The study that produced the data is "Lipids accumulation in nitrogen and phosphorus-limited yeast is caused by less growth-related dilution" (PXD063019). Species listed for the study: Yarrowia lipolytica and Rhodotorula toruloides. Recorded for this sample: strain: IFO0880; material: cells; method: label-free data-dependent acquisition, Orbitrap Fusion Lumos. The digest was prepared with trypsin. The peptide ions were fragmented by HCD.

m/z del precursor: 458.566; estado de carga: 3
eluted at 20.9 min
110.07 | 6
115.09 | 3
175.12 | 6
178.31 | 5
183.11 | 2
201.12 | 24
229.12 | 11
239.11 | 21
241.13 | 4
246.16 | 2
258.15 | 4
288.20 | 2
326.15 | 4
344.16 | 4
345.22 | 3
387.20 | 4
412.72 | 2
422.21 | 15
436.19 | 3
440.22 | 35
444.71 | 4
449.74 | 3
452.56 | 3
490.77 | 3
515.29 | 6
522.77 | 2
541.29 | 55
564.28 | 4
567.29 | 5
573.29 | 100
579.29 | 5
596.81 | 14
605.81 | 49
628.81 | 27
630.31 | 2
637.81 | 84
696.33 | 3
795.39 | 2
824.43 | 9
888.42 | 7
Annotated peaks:
m/z 175.12: y1 +R
m/z 246.16: y2 +A
m/z 345.22: y3 +V
m/z 579.29: y5 +SM[+15.9949]
m/z 888.42: y8 +PPD
m/z 444.71: y8(2+)
m/z 522.77: y9(2+) +R
m/z 573.29: y10(2+) +T
m/z 637.81: y11(2+) +E
m/z 229.12: b2 +VE
m/z 795.39: b7
m/z 515.29: y5-CH4SO
m/z 824.43: y8-CH4SO
m/z 412.72: y8-CH4SO(2+)
m/z 490.77: y9-CH4SO(2+)
m/z 541.29: y10-CH4SO(2+)
m/z 564.28: y10-H2O(2+)
m/z 605.81: y11-CH4SO(2+)
m/z 628.81: y11-H2O(2+)
m/z 201.12: a2
m/z 452.56: precursor-H2O(3+)
m/z 258.15: internal TR
m/z 387.20: internal ETR
Proposed peptide: VETRPPDSM[+15.9949]VAR
Confidence in the match: confident, 99%
Other contenders: none close
Mods: oxidation on M9
Calculated monoisotopic mass: 1372.6769 Da